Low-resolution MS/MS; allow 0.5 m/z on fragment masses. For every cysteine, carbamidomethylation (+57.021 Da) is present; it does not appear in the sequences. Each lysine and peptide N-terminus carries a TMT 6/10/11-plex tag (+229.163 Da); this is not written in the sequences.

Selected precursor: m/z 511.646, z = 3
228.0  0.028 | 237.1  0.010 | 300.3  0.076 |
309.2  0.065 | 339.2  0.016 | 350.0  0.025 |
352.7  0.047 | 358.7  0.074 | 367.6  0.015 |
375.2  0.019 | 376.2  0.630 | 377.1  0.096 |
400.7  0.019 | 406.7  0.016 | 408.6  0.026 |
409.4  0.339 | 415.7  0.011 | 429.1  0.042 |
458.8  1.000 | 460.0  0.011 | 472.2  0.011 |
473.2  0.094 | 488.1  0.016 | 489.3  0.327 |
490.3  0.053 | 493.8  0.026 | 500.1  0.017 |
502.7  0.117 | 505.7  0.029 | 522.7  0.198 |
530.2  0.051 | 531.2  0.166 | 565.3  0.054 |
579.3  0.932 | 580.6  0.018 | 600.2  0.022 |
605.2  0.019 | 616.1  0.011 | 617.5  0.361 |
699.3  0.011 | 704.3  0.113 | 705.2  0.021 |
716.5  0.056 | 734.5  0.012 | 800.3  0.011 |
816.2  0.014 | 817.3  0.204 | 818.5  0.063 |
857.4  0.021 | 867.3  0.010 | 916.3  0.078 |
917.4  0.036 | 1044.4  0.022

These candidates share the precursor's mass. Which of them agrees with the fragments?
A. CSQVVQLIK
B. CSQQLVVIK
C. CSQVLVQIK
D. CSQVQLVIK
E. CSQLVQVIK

Option C.

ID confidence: secure
Assigned peaks:
309.2,y3++
352.7,b4++
358.7,y4++
376.2,y1+
377.1,y1+ 13C
409.4,b5++
458.8,b6++
489.3,y2+
490.3,y2+ 13C
505.7,prec-H2O+++
522.7,b7++
579.3,b8++
600.2,y3-NH3+
605.2,b3+
617.5,y3+
704.3,b4+
705.2,b4+ 13C
716.5,y4+
817.3,b5+
818.5,b5+ 13C
916.3,b6+
917.4,b6+ 13C
1044.4,b7+